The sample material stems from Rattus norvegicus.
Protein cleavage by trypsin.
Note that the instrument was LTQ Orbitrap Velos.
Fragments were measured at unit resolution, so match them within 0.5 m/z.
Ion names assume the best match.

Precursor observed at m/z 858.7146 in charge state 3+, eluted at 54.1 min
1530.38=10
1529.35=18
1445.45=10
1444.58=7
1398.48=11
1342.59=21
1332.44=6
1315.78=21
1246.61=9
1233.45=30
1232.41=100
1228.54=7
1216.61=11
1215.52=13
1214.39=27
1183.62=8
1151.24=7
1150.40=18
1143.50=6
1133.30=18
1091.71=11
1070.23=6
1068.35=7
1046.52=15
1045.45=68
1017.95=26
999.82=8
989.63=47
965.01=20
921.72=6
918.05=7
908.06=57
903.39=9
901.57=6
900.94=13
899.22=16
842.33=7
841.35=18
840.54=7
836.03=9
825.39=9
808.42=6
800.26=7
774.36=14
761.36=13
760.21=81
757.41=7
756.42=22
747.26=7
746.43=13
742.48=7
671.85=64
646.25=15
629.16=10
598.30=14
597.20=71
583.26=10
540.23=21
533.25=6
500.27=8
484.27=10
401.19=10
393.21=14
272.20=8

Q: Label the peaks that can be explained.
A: y3 = 393.21, y4 = 540.23, y5 = 597.20, y6 = 760.21, y8 = 1045.45, y11 = 1342.59, y11^2 = 671.85, y15^2 = 900.94, y16^2 = 965.01, b5 = 533.25, b6 = 646.25, b7 = 774.36, b8 = 903.39, b10 = 1133.30, b11 = 1232.41, b16^2 = 908.06, b17^2 = 989.63, b18^2 = 1017.95, b19^2 = 1091.71, y2-18 = 272.20, y7-18 = 841.35, y10-17 = 1228.54, b6-17 = 629.16, b11-18 = 1214.39, b13-18 = 1398.48, b14-18^2 or b7-18 = 756.42, y5 M+1 = 598.30, y6 M+1 = 761.36, y8 M+1 = 1046.52, b11-18 M+1 = 1215.52, b11 M+1 = 1233.45

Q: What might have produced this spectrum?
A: {"GNTMEIQEDDVPSLWVYGFCDR": "confident"}

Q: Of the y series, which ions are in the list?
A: y3, y4, y5, y6, y8, y11, y15 and y16.

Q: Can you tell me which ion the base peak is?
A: Ion: b11. m/z: 1232.41. Corresponds to the first 11 residues (GNTMEIQEDDV), charge 1+.

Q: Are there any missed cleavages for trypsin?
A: The peptide contains none.